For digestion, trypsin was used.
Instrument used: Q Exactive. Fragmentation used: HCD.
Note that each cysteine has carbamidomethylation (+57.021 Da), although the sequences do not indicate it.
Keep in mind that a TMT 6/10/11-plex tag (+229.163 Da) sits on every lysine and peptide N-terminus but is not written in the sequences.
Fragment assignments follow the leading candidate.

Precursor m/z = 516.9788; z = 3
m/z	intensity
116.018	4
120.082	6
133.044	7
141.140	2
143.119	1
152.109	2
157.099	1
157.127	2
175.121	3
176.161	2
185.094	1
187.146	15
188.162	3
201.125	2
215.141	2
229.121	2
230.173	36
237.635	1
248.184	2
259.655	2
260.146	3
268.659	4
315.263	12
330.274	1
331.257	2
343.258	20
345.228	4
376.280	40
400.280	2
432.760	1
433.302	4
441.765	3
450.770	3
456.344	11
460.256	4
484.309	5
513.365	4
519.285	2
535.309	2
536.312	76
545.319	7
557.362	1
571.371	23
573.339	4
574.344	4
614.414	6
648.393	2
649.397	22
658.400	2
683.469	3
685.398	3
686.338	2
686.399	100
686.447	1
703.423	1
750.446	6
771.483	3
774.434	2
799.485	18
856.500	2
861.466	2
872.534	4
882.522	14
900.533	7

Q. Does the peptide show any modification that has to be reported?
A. No modifications to list.

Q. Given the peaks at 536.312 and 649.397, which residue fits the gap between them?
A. It works out to 113.085, which fits leucine or isoleucine (L/I) (residue mass 113.084).

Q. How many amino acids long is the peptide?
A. Peptide length = 9 residues.

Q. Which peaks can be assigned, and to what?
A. 376.28 y1 +K, 536.31 y2 +C, 268.66 y2^2, 649.40 y3 +L, 750.45 y4 +T, 343.26 b1 +I, 456.34 b2 +L, 571.37 b3 +D, 686.40 b4 +D, 799.49 b5 +L, 900.53 b6 +T, 519.29 y2-NH3, 260.15 y2-NH3^2, 882.52 b6-H2O, 315.26 a1, 872.53 a6, 187.15 internal-LT-CO, 201.13 internal-LD-CO, 215.14 internal-LT, 229.12 internal-LD, 133.04 imm(C(cam)), 230.17 intact tag

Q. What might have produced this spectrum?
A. ILDDLTLCK - almost certain
Apparently also in the isolation window: SLDLDSIIDAVR, 3+, precursor 515.97. Ions: 175.12 y1, 345.23 y3, 460.26 y4, 545.32 b3, 573.34 y5, 658.40 b4